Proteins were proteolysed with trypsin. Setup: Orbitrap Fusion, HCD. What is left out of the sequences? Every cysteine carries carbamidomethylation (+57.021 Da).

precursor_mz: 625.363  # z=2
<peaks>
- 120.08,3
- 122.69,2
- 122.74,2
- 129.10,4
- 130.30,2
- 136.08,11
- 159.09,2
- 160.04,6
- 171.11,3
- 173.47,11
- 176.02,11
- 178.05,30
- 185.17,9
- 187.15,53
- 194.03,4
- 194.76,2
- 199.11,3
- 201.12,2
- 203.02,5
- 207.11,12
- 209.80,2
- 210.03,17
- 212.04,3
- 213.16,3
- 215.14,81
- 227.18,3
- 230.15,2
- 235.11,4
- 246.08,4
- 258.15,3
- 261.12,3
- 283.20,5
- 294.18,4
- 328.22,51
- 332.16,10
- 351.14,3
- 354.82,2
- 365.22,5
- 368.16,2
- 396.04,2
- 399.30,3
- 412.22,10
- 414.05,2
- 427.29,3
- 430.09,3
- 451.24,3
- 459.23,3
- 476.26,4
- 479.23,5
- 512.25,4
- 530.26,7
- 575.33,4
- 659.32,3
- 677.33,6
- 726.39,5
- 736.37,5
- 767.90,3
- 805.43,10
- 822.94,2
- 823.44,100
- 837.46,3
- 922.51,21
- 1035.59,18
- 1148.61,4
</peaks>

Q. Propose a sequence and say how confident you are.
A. {"TLLVPTPYAFK": "confident, 99%"}

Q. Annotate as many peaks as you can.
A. 120.08 imm. F, 129.10 y1-H2O, 136.08 imm. Y, 171.11 int(PT-CO), 185.17 int(LV-CO), 187.15 a2, 199.11 int(PT), 207.11 int(YA-CO), 213.16 int(LV), 215.14 b2, 227.18 int(LL), 235.11 int(YA), 261.12 int(PY), 294.18 y2, 328.22 b3, 332.16 int(PYA), 365.22 y3, 399.30 a4, 412.22 y7²⁺, 427.29 b4, 459.23 int(PTPY), 479.23 int(PYAF), 530.26 int(PTPYA), 677.33 int(PTPYAF), 726.39 y6, 805.43 y7-H2O, 823.44 y7, 922.51 y8, 1035.59 y9

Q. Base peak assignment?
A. The peak at m/z 823.44 comes from y7, that is, the last 7 residues (PTPYAFK), charge 1+.

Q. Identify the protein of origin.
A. Uncharacterized protein (KsCSTR_33770, A0A6G7GT61, Kuenenia stuttgartiensis), residues 39 to 49.

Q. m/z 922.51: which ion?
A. The m/z 922.51 peak is y8, meaning the last 8 residues (VPTPYAFK), charge 1+.